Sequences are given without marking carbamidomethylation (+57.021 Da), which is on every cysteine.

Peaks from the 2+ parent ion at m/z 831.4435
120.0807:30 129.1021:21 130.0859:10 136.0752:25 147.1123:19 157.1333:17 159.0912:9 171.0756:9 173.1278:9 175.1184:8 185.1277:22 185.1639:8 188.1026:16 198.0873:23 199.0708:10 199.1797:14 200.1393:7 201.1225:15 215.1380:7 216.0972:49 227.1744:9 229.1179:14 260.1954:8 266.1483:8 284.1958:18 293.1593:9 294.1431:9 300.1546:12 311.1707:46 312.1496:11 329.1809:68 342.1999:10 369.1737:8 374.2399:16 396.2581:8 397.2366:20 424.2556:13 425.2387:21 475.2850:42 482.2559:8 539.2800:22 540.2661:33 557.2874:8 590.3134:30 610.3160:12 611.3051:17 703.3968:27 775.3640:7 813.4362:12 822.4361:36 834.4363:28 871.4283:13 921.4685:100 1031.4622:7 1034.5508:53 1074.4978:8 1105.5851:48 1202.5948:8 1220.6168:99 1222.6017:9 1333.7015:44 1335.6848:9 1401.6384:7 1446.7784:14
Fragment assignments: y1 +K (147.1123); y2 +L (260.1954); y3 +N (374.2399); y4 +T (475.2850); y5 +D (590.3134); y6 +I (703.3968); y7 +M (834.4363); y8 +S (921.4685); y9 +L (1034.5508); y10 +A (1105.5851); y11 +D (1220.6168); y12 +I (1333.7015); y13 +L (1446.7784); b2 +QS (216.0972); b3 +L (329.1809); b5 +ID (557.2874); y1-18 (129.1021); y1-17 (130.0859); y11-18 (1202.5948); b2-18 (198.0873); b2-17 (199.0708); b3-18 (311.1707); b4-18 (424.2556); b4-17 (425.2387); b5-18 (539.2800); b5-17 (540.2661); b6-18 (610.3160); b6-17 (611.3051); a2 (188.1026); precursor-18(2+) (822.4361); int. AL-28 (157.1333); int. SL-28 (173.1278); int. AL (185.1277); int. LI-28 (199.1797); int. SL (201.1225); int. LI (227.1744); int. ID (229.1179); int. IDA (300.1546); int. LID (342.1999)
Proposed peptides:
* QSLIDALSMIDTNLK: 99%
Modifications: none
Elemental formula: C71H124N18O25S
Matched intensity: 79%
Cleavages seen: 13 of 14
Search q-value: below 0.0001
From protein: RRM domain-containing protein (100115497, A0A7M7M6K2)
Location: 131-145
Taxon: Nasonia vitripennis

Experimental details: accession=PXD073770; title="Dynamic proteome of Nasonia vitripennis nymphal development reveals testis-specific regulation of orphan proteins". organism=Nasonia vitripennis. Proteins were digested with trypsin. The experiment used Q Exactive HF as its mass spectrometer.